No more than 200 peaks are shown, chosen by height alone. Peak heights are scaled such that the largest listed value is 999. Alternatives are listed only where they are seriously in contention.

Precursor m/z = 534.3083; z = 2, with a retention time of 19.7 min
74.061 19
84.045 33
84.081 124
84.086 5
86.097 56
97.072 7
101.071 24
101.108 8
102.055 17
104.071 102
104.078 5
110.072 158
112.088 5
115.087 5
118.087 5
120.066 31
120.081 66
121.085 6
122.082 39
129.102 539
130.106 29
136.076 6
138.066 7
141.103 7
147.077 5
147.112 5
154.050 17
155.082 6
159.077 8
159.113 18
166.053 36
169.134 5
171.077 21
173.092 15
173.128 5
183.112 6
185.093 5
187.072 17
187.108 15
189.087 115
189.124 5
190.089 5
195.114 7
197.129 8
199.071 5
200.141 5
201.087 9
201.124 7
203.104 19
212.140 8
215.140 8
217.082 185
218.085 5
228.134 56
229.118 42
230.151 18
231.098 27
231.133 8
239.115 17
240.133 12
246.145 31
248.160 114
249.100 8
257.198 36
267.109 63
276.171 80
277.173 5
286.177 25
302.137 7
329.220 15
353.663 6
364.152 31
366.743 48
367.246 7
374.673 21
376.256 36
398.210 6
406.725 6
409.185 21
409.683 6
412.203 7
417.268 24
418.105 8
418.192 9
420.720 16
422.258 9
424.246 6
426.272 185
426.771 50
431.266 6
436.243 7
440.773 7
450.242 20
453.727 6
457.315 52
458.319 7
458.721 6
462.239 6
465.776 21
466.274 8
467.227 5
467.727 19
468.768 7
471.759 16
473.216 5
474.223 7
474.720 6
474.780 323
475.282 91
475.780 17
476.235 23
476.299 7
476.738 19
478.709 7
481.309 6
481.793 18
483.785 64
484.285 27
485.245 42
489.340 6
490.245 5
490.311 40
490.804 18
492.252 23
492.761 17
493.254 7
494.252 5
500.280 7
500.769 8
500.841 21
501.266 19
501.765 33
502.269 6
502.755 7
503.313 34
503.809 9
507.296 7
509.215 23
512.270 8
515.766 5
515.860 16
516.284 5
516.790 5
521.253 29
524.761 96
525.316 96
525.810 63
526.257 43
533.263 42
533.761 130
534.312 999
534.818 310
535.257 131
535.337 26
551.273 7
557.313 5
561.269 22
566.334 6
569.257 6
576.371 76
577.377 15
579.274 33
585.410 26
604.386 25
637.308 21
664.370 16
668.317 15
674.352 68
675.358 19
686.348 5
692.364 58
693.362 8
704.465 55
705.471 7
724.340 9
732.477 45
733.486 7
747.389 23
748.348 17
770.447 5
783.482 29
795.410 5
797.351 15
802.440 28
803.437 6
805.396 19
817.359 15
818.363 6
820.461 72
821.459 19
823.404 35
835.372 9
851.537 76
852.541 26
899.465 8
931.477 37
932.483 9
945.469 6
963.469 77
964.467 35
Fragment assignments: 534.312 = precursor^2+, 474.780 = b8^2+, 534.818 = precursor^2+ M+1, 426.272 = y7^2+, 217.082 = b2, 84.081 = K-NH3 immonium, 189.087 = a2, 248.160 = y2, 475.282 = b8^2+ M+1, 576.371 = y5, 851.537 = y7, 820.461 = b7, 674.352 = b6-H2O, 120.081 = F immonium, 692.364 = b6, 86.097 = L/I immonium, 704.465 = y6, 457.315 = int KSIK, 426.771 = y7^2+ M+1, 376.256 = y3, 84.045 = E-H2O immonium, 579.274 = b5, 364.152 = b3, 120.066 = y1, 802.440 = b7-H2O, 852.541 = y7 M+1, 417.268 = y7-H2O^2+, 492.252 = b4, 561.269 = b5-H2O, 465.776 = b8-H2O^2+, 821.459 = b7 M+1, 675.358 = b6-H2O M+1, 74.061 = T immonium, 230.151 = y2-H2O, 481.793 = y8-H2O^2+, 102.055 = y1-H2O, 475.780 = b8^2+ M+2, 664.370 = a6, 329.220 = int KSI, 577.377 = y5 M+1, 693.362 = b6 M+1, 466.274 = b8-H2O^2+ M+1, 231.133 = y2-NH3, 101.108 = K immonium, 458.319 = int KSIK M+1, 705.471 = y6 M+1, 493.254 = b4 M+1, 489.340 = y4, 803.437 = b7-H2O M+1, 121.085 = F immonium M+1, 218.085 = b2 M+1, 190.089 = a2 M+1, 199.071 = b2-H2O
Proposed peptide: SEFKSIKKT
How sure: 99%
Close rivals: n/a
Modified residues: none; Calculated monoisotopic mass: 1066.6023 Da; Mass error: -0.2 ppm; Explained intensity: 50%; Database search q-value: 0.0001; From protein: Shieldin complex subunit 2 (SHLD2, Q86V20); Residues: 421-429; Precursor neutral mass: 1066.602 Da

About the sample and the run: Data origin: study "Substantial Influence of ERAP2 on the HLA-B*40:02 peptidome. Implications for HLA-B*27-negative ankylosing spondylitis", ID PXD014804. This one is from Homo sapiens. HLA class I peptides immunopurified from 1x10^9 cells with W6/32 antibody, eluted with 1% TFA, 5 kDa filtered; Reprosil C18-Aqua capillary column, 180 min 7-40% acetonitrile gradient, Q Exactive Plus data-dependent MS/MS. Recorded for this sample: strain: HMy2.C1R transfected with HLA-B*40:02; material: B lymphoblastoid cells; extract: HLA class I-bound peptides (W6/32 immunoaffinity, acid elution). The samples were not digested with a protease. Fragmentation was done with HCD.